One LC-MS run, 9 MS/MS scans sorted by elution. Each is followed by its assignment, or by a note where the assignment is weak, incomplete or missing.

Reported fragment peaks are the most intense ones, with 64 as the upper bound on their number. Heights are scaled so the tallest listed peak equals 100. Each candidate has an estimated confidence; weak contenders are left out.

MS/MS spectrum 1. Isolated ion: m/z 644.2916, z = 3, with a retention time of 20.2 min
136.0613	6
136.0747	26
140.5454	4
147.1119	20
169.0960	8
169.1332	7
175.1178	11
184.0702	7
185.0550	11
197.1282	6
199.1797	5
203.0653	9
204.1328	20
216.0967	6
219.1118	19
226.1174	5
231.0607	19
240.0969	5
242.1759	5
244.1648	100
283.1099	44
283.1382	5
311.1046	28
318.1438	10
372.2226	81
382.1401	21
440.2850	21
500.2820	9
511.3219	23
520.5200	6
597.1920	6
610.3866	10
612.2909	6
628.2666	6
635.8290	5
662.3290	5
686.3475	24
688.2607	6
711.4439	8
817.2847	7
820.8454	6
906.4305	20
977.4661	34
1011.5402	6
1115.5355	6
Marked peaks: 147.11 y1, 203.07 a2, 231.06 b2, 244.16 y2, 440.29 y4, 500.28 y10^2, 511.32 y5, 610.39 y6, 711.44 y7, 817.28 b7
First choice: DDDDKNNN[+0.9840]SSNTVAPVPK, possible, 45%; else DDDDKNNNSSN[+0.9840]TVAPVPK, unlikely, 30%; else DDDDKN[+0.9840]NNSSNTVAPVPK, unlikely, 5%; else DDDDKNN[+0.9840]NSSNTVAPVPK, unlikely, 5%
Source protein: Uncharacterized protein (PTTT1_LOCUS10867, A0A8J9T864)

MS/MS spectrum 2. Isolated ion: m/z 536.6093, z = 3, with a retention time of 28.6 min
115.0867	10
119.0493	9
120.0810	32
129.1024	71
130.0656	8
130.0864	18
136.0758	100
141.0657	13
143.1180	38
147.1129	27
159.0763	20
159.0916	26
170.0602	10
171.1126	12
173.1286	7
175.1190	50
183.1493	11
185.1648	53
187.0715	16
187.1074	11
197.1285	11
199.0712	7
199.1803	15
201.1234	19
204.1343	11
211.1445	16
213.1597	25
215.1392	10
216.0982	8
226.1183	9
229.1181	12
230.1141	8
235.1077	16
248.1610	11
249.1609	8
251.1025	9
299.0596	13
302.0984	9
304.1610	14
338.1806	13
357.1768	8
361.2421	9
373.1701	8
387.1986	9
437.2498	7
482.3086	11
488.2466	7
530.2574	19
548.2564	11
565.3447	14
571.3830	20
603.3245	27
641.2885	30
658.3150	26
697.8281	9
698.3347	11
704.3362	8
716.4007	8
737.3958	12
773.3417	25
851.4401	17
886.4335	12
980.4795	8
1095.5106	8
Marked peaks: 136.08 imm Y, 175.12 y1, 185.16 a2, 213.16 b2, 302.10 internal-GED, 338.18 y2, 437.25 y3, 548.26 y9^2, 565.34 y4, 641.29 y11^2, 697.83 y12^2, 698.33 y12^2 13C, 737.40 y6, 851.44 y7, 980.48 y8, 1095.51 y9
First choice: VLIGEDENGDKVYR as its M+1 isotope, confident, 99%
PTMs: none
Elemental formula: C69H111N19O25
Monoisotopic mass: 1605.7999 Da
Cleavages seen: 10 of 13
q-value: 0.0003
Source protein: Plus3 domain-containing protein (PHATRDRAFT_38931, B7G787)

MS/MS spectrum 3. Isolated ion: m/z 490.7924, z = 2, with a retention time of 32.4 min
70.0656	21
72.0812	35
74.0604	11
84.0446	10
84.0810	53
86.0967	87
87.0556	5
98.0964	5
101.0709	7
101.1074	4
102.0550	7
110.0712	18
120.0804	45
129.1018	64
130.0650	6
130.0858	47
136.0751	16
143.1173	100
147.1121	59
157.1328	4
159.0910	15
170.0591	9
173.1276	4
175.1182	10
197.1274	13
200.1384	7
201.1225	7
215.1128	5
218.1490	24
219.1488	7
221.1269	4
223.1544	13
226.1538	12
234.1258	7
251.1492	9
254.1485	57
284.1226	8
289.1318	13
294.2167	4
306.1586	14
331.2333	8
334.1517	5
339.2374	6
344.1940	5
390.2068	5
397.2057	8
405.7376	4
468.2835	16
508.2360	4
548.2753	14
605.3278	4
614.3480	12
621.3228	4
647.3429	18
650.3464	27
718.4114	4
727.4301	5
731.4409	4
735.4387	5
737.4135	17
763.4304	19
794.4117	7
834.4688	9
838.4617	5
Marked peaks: 70.07 imm P, 74.06 imm T, 84.08 imm K-NH3, 86.10 imm L/I, 101.11 imm K, 129.10 y1-H2O, 130.09 y1-NH3, 143.12 a1, 147.11 y1, 200.14 y2-H2O, 201.12 y2-NH3, 218.15 y2, 331.23 y3, 405.74 y8^2, 650.35 b6, 735.44 a7, 763.43 b7, 834.47 b8
First choice: [+57.0215]-IPSPPTIAK, probable, 90%
PTMs: carbamidomethylation on the N-terminus
Elemental formula: C45H77N11O13
Monoisotopic mass: 979.5702 Da
Cleavages seen: 4 of 8
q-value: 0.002
Source protein: RING-type domain-containing protein (PHATRDRAFT_49232, B7G9X4)

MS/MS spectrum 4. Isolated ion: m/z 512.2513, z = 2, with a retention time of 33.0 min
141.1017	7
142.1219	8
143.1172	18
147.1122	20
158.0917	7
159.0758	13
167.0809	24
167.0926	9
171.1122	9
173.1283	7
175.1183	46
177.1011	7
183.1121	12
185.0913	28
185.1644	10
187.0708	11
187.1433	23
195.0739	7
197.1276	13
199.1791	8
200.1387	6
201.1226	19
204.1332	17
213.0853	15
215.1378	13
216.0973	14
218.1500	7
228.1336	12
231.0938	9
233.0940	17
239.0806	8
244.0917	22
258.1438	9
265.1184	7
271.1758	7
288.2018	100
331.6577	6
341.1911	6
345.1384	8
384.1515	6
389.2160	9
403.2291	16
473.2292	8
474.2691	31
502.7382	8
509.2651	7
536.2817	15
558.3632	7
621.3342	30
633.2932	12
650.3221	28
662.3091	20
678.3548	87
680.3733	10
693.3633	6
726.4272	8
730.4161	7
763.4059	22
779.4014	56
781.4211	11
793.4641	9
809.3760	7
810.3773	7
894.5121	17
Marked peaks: 158.09 y1-NH3, 159.08 internal-TG, 175.12 y1, 187.07 internal-GE, 216.10 a3, 244.09 b3, 271.18 y2-NH3, 288.20 y2, 345.14 b4, 384.15 b5-H2O, 403.23 y3, 474.27 y4, 502.74 parent-H2O^2, 621.33 y5, 678.35 y6, 779.40 y7
First choice: GGETGFADLR as its M+1 isotope, confident, 99%
PTMs: none
Elemental formula: C43H67N13O16
Monoisotopic mass: 1021.4829 Da
Cleavages seen: 7 of 9
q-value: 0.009
Source protein: TauD/TfdA-like domain-containing protein (PHATRDRAFT_34422, B7FW01)

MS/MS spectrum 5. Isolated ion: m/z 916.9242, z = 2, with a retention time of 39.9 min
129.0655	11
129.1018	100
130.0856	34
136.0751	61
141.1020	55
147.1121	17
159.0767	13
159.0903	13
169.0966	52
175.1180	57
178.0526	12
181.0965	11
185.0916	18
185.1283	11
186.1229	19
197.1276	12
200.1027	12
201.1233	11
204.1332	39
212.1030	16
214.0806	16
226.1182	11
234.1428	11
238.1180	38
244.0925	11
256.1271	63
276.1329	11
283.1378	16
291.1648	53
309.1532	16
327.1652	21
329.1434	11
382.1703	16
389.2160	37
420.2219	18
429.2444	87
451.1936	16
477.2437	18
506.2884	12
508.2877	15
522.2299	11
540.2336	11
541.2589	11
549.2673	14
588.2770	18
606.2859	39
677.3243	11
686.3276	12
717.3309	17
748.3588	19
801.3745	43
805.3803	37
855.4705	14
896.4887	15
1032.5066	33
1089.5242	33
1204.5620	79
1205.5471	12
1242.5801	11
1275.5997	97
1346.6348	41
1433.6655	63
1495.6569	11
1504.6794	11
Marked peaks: 129.10 y1-H2O, 130.09 y1-NH3, 147.11 y1, 159.09 imm W, 214.08 b3-H2O, 234.14 y2, 238.12 internal-SPA-H2O, 244.09 internal-ADG, 256.13 internal-SPA, 327.17 internal-PASA, 329.14 b4, 382.17 b5-H2O, 420.22 y3, 540.23 b7-H2O, 588.28 y4-H2O, 606.29 y4, 717.33 y13^2, 801.37 y15^2, 805.38 y6, 1032.51 y8, 1089.52 y9, 1204.56 y10, 1275.60 y11, 1346.63 y12, 1433.67 y13, 1504.68 y14
First choice: GSSPASAADGNLAQE[+57.0215]WSK, possible, 55%

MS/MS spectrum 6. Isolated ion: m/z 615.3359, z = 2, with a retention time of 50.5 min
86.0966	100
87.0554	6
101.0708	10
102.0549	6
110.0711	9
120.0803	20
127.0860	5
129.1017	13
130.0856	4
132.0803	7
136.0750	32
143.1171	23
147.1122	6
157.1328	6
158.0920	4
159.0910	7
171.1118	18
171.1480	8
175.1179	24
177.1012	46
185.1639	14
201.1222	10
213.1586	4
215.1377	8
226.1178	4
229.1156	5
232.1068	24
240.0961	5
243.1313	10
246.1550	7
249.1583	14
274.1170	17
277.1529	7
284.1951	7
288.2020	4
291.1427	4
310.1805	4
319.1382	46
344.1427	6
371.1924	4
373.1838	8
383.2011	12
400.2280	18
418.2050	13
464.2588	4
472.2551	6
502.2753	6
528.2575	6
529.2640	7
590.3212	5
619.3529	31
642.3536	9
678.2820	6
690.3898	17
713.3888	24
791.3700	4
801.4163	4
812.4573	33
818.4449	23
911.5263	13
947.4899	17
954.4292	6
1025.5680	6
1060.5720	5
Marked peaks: 86.10 imm L/I, 87.06 imm N, 101.07 imm Q, 102.05 imm E, 120.08 imm F, 143.12 internal-VA-CO, 158.09 y1-NH3, 171.11 internal-VA, 175.12 y1, 177.10 a1, 215.14 internal-LE-CO, 226.12 internal-PQ, 243.13 internal-LE, 284.20 internal-VAL, 291.14 a2, 319.14 b2, 383.20 y3-NH3, 400.23 y3, 418.21 b3, 529.26 y4, 642.35 y5, 713.39 y6, 812.46 y7, 911.53 y8, 1025.57 y9
First choice: [+57.0215]-FNVVALEPQR, probable, 85%
PTMs: carbamidomethylation on the N-terminus
Elemental formula: C55H88N16O16
Monoisotopic mass: 1228.6564 Da
Cleavages seen: 8 of 9
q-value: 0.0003
Source protein: Small ribosomal subunit protein uS17 N-terminal domain-containing protein (PHATRDRAFT_28562, B7G2U6)

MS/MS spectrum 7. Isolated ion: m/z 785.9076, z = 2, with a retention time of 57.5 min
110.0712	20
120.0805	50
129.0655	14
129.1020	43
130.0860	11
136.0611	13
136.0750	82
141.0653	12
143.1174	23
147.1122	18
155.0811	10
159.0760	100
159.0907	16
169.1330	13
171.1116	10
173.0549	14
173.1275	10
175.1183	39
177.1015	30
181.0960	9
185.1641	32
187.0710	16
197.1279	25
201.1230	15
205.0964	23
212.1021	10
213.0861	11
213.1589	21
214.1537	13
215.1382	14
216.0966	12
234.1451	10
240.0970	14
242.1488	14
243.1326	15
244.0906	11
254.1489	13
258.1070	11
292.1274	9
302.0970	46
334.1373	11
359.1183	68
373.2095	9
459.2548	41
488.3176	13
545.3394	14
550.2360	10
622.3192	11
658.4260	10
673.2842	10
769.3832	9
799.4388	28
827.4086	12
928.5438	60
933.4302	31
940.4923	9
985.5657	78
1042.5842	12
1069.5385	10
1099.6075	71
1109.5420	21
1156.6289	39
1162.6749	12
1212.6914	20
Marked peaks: 173.05 b2, 175.12 y1, 359.12 b3, 488.32 y4, 928.54 y8, 1042.58 y9, 1099.61 y10, 1212.69 y11
First choice: DGE[+57.0215]IGNPTEISILR, possible, 50%; else [+57.0215]-DGEIGNPTEISILR, unlikely, 10%; else D[+57.0215]GEIGNPTEISILR, unlikely, 10%
Too few site-determining ions to place the modification firmly.

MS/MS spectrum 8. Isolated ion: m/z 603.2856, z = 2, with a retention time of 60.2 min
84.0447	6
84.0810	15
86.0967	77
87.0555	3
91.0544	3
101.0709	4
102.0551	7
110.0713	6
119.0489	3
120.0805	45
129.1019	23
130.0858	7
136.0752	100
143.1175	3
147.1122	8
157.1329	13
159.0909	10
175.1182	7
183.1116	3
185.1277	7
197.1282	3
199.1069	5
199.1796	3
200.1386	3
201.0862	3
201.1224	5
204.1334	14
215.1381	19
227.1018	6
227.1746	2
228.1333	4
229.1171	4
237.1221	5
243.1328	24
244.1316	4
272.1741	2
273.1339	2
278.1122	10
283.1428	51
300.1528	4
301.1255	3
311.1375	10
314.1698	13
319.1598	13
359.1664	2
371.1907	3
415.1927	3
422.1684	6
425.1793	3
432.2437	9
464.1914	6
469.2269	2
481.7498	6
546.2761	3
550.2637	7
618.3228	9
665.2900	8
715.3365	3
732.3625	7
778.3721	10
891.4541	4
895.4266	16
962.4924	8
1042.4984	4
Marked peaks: 84.08 imm K-NH3, 86.10 imm L/I, 87.06 imm N, 120.08 imm F, 129.10 y1-H2O, 130.09 y1-NH3, 136.08 imm Y, 147.11 y1, 159.09 imm W, 201.12 internal-LD-CO, 204.13 y2, 229.12 internal-LD, 273.13 internal-NW-CO, 278.11 internal-YN, 283.14 a2, 301.13 internal-NW, 311.14 b2, 319.16 y3, 415.19 internal-WLD, 425.18 internal-FYN, 432.24 y4, 464.19 internal-YNW, 618.32 y5, 715.34 y6-NH3, 732.36 y6, 895.43 y7, 1042.50 y8
First choice: YFYNWLDGK, confident, 99%
PTMs: none
Elemental formula: C60H76N12O15
Monoisotopic mass: 1204.5553 Da
Cleavages seen: 8 of 8
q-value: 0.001
Source protein: Uncharacterized protein (PTTT1_LOCUS11382, A0A8J9S2M5)

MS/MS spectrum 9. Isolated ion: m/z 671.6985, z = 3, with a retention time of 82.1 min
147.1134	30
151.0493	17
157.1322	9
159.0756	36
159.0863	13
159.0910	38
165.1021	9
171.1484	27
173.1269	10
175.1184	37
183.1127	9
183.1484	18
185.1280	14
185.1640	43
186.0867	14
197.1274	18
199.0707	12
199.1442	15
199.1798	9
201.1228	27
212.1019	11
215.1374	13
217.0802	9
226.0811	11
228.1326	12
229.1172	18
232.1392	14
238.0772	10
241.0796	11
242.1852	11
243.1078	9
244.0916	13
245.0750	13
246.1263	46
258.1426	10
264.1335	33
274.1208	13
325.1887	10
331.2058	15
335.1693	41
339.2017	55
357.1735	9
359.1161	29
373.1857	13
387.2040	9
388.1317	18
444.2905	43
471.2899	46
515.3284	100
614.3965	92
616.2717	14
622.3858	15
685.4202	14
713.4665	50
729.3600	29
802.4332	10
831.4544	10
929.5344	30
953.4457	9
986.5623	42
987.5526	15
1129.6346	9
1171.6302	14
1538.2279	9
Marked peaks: -
First choice: none found

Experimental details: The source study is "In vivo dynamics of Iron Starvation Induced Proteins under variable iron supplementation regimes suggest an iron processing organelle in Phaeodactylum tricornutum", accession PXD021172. The sample analysed here came from Phaeodactylum tricornutum. Sample details: material: cells. Digestion of the proteins employed trypsin. Note that the instrument was Q Exactive Plus.